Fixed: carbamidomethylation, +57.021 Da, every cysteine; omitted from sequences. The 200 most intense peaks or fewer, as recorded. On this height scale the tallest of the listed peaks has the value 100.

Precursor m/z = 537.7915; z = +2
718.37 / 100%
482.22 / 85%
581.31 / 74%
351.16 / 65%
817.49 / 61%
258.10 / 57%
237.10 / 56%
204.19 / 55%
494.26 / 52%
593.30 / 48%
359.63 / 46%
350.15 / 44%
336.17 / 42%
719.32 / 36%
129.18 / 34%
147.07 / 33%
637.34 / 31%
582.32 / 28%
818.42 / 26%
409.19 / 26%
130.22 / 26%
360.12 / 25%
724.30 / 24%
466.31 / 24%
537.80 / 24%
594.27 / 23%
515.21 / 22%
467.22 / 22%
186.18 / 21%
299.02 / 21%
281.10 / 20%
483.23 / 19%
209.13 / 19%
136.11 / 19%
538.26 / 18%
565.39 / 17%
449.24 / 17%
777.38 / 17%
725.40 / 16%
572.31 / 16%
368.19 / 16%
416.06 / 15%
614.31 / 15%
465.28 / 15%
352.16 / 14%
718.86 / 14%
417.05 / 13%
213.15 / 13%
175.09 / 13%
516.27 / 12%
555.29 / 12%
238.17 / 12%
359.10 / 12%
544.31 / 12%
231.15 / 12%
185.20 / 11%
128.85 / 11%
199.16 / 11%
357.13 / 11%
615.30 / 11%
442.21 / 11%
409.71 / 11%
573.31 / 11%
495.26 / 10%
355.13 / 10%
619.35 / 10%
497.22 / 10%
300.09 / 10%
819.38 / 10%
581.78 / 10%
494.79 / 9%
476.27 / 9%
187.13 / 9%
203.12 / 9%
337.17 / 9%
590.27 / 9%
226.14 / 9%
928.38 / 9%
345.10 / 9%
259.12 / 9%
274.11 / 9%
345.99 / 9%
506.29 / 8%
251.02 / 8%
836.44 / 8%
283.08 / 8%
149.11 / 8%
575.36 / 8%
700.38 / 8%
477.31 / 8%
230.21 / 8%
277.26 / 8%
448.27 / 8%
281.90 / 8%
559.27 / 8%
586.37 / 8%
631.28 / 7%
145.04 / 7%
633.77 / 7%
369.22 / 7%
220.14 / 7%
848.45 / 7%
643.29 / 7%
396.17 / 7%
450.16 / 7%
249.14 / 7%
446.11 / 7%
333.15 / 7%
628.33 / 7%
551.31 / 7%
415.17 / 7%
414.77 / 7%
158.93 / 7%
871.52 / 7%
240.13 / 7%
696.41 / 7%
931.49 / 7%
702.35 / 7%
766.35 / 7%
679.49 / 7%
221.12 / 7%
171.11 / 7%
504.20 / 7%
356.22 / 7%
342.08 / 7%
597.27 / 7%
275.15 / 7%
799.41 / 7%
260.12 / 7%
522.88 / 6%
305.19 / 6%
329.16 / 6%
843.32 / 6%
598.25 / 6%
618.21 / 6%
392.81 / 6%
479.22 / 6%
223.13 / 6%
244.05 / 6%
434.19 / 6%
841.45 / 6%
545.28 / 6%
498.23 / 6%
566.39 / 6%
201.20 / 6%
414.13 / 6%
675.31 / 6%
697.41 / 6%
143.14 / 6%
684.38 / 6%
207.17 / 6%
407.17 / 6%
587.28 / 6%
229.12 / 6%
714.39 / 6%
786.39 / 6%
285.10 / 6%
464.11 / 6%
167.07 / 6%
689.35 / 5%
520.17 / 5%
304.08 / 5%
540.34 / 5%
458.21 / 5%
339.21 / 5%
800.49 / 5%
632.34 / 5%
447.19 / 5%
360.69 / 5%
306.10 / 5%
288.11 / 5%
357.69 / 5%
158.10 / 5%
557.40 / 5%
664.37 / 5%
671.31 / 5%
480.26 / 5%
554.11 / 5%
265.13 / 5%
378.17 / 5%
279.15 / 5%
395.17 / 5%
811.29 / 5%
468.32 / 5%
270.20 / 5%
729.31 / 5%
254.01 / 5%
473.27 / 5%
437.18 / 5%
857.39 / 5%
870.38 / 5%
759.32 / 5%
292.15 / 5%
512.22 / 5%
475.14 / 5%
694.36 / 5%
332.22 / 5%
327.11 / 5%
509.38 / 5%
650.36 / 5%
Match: SGIVHVMFGK
Confidence in the match: 0.99
Other candidates: none
Molecular formula: C49H79N13O12S
Precursor mass error: -0.7 ppm
Intensity explained: 33%
Bond coverage: 8 of 9
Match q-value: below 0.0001
Source protein: Large ribosomal subunit protein uL1 (rplA, Q119S7)
Organism: Trichodesmium erythraeum
Observed mass: 1073.568 Da
Annotation:
718.37,y6
482.22,y4
581.31,y5
351.16,y3
817.49,y7
258.10,b3
204.19,y2
494.26,b5
593.30,b6
359.63,y6²⁺
147.07,y1
818.42,y7+i
724.30,b7
594.27,b6+i
483.23,y4+i
352.16,y3+i
357.13,b4
476.27,b5-H2O
928.38,b9
145.04,b2
871.52,b8
240.13,b3-H2O
329.16,a4
339.21,b4-H2O

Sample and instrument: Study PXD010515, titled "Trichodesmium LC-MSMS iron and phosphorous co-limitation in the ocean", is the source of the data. The biological material was derived from Trichodesmium erythraeum IMS101. The sample: strain: IMS101. Digested with trypsin. Measurements were performed with Orbitrap Fusion as the instrument. Low-resolution MS/MS; allow 0.5 m/z on fragment masses.